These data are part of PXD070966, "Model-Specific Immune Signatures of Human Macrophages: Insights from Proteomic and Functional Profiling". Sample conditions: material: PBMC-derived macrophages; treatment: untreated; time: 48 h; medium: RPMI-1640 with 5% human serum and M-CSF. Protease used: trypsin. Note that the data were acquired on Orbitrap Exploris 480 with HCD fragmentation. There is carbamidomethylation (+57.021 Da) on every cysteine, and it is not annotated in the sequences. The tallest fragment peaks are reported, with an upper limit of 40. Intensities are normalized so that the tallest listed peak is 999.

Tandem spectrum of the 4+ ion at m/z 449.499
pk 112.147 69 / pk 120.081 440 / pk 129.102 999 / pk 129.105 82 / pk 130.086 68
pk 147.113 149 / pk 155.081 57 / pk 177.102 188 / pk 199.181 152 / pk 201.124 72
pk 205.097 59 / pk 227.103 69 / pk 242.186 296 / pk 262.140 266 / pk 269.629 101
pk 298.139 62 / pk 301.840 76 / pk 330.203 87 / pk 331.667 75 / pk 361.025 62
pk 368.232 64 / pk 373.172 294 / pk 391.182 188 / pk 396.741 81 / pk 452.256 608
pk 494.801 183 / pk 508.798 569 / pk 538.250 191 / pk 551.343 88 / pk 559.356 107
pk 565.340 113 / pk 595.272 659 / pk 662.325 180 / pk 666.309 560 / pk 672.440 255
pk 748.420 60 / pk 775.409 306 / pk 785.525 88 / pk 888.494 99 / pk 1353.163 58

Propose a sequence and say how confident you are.
LKPEGLHQLLAGFEDK
Match confidence: 99%

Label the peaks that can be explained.
immonium F 120.081; y1-18 129.102; y1-17 130.086; y1 147.113; int. GF-28 177.102; int. GF 205.097; int. PE 227.103; b2 242.186; y2 262.140; y4^2 269.629; y5^2 298.139; b8^3 301.840; y3-18 373.172; y3 391.182; b8^2 452.256; b9^2 508.798; y4 538.250; b10^2 565.340; y5 595.272; int. PEGLHQ 662.325; y6 666.309

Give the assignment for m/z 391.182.
The signal at m/z 391.182 corresponds to y3, namely the last 3 residues (EDK), charge 1+.

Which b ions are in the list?
b2, b8, b9 and b10.

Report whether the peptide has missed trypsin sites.
No.